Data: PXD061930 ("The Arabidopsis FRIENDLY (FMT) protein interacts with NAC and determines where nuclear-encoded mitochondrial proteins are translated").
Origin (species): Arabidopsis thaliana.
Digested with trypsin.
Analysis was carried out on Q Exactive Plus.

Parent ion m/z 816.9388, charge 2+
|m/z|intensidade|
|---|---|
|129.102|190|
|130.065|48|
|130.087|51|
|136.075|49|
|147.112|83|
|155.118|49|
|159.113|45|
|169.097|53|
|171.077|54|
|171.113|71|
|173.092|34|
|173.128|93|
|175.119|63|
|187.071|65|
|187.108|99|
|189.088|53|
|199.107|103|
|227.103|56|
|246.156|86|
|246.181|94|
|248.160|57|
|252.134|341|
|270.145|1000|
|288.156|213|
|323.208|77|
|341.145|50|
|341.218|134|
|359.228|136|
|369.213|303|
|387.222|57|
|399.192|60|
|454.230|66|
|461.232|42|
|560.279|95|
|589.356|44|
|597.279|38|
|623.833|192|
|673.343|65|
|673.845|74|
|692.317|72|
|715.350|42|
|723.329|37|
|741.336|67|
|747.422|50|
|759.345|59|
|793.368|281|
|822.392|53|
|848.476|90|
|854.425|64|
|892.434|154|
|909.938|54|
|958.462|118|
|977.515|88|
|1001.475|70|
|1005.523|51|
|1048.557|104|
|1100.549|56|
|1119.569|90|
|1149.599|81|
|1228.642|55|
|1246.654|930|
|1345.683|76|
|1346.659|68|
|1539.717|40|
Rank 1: VSTVPTAETSATIEVK, probability 99%
Formula: C70H121N17O27
Calculated monoisotopic mass: 1631.8618 Da
Bonds covered: 11 of 15
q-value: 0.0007
Observed mass: 1631.863 Da
Peptide ends: one end was not made by the enzyme
Order taken from the database: V1-S2, S10-A11, T12-E14
Fragment annotation:
ion	m/z
y1	147.11
y2	246.18
y5	589.36
y7	747.42
y8	848.48
y9	977.52
y10	1048.56
y11	1149.60
y12	1246.65
y12(2+)	623.83
b2	187.11
b3	288.16
b4	387.22
y1-H2O	129.10
y1-NH3	130.09
y12-H2O	1228.64
b2-H2O	169.10
b3-H2O	270.15
b4-H2O	369.21
a2	159.11
a4	359.23
internal ST-H2O	171.08
internal PT-CO	171.11
internal TA	173.09
internal ST	189.09
internal PT	199.11